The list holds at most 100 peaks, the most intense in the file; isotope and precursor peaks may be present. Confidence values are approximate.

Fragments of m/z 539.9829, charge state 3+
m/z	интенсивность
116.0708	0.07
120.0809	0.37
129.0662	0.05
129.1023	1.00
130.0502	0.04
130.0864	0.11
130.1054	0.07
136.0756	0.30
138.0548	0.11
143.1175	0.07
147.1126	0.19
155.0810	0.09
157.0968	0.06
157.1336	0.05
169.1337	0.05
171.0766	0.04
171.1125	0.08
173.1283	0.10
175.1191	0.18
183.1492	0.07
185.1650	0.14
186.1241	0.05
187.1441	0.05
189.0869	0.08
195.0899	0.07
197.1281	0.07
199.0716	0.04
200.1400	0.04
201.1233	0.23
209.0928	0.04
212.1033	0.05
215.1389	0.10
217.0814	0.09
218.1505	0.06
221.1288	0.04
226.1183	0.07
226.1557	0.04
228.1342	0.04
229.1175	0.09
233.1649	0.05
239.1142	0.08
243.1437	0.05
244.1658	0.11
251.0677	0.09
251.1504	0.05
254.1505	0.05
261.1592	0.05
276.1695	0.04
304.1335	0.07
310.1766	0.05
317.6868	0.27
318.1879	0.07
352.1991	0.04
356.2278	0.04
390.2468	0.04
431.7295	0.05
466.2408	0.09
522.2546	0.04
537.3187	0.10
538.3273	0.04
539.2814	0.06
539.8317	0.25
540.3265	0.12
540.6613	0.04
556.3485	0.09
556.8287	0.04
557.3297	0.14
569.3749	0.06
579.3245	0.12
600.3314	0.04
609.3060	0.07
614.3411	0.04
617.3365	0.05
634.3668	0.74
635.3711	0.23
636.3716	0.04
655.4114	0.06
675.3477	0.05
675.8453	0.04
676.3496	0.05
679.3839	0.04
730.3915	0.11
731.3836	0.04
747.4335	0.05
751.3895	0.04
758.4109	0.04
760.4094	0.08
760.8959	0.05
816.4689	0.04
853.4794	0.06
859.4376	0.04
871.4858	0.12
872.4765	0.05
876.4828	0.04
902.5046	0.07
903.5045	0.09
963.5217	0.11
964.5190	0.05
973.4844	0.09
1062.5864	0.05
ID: NKITVVSEIPFSKR
Estimated confidence: high, 98%
Not ruled out: n/a
Mods: none
Monoisotopic mass: 1616.9250 Da
Precursor error: +1.2 ppm
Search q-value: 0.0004
Precursor neutral mass: 1616.927 Da
Fragment assignments: y5 at 634.37, Imm-F at 120.08, y5^2 at 317.69, y5 isotope at 635.37, y1 at 175.12, b8 at 871.49, y8 at 963.52, y4 at 537.32, b5 at 556.35, y5^2 isotope at 318.19, b2-NH3 at 226.12, b8-H2O at 853.48, b6 at 655.41, b2 at 243.14, y5-NH3 at 617.34, y9 at 1062.59, y8 isotope at 964.52, b3 at 356.23, y3 at 390.25, y7 at 876.48, y5 2nd isotope at 636.37, y4 isotope at 538.33, y12-H2O^2 at 679.38

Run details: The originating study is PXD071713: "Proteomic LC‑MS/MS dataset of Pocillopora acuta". The sample derives from Pocillopora acuta. Protease for the digest: trypsin. Acquired on Q Exactive HF with HCD.